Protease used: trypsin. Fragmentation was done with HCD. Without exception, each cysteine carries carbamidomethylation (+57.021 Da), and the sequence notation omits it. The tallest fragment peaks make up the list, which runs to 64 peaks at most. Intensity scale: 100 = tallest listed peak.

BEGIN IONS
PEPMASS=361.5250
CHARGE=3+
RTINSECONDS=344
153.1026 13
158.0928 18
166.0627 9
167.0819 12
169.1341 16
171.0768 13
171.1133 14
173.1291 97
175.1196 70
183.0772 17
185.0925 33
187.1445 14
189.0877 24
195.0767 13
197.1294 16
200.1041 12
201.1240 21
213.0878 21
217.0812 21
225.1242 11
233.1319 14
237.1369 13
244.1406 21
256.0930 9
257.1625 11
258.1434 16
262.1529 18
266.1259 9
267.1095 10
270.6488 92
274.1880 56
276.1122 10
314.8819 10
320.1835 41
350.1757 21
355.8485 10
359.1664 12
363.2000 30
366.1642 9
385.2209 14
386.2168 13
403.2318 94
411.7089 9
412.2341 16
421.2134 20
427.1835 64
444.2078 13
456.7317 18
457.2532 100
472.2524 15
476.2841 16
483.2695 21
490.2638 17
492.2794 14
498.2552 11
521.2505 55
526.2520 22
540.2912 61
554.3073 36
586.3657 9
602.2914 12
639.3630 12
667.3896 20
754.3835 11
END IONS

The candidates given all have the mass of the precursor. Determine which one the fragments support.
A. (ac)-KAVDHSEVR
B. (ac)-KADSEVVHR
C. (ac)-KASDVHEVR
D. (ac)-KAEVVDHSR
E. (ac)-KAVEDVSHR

C, which is (ac)-KASDVHEVR.

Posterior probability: 0.99
Peak annotations: y1 (175.1196), y2 (274.1880), y3 (403.2318), y4 (540.2912), y4++ (270.6488), y5 (639.3630), y5++ (320.1835), y6 (754.3835), y7++ (421.2134), y8++ (456.7317), b1 (171.1133), b4 (444.2078), y1-NH3 (158.0928), y2-NH3 (257.1625), y3-H2O (385.2209), b2-NH3 (225.1242), b4-NH3 (427.1835), b5-NH3 (526.2520), prec-NH3+++ (355.8485), internal VH (237.1369), internal HE (267.1095)